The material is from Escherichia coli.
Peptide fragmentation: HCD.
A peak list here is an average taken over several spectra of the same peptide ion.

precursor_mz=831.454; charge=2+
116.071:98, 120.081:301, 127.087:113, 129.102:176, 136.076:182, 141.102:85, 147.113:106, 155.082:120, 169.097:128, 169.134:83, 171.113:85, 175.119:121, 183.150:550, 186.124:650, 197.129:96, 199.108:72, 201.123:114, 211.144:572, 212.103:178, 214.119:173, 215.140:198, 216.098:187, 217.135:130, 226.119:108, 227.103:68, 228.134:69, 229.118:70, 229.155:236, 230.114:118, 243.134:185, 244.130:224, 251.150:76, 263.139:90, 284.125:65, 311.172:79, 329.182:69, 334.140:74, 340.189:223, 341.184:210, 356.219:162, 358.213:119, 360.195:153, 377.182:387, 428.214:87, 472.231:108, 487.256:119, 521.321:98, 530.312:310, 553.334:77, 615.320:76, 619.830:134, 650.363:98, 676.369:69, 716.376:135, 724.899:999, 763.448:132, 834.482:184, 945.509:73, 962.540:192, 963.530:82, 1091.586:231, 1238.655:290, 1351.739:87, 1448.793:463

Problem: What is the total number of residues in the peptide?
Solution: 14 amino acid residues.

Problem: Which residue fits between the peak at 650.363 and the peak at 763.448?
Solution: Here the gap is 113.085, a match for leucine or isoleucine (L/I) with its residue mass of 113.084.

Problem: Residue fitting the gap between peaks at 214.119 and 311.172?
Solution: The spacing of 97.053 matches proline (P), whose residue mass is 97.053.

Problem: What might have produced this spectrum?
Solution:
1. NVPLFEQALEFARK (99%)

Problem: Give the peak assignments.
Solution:
m/z 147.113: y1 +K
m/z 521.321: y4 +FAR
m/z 650.363: y5 +E
m/z 763.448: y6 +L
m/z 834.482: y7 +A
m/z 962.540: y8 +Q
m/z 1091.586: y9 +E
m/z 1238.655: y10 +F
m/z 619.830: y10++
m/z 1351.739: y11 +L
m/z 676.369: y11++
m/z 1448.793: y12 +P
m/z 724.899: y12++
m/z 214.119: b2 +NV
m/z 311.172: b3 +P
m/z 129.102: y1-H2O
m/z 945.509: y8-NH3
m/z 186.124: a2
m/z 169.134: internal-VP-CO
m/z 183.150: internal-PL-CO
m/z 197.129: internal-VP
m/z 211.144: internal-PL
m/z 215.140: internal-LE-CO
m/z 243.134: internal-LE
m/z 358.213: internal-PLF
m/z 487.256: internal-PLFE
m/z 615.320: internal-PLFEQ
m/z 120.081: imm(F)
m/z 963.530: y8 iso1

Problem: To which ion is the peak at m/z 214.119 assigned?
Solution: The ion b2 gives the peak at m/z 214.119; it corresponds to the first 2 residues (NV), charge 1+.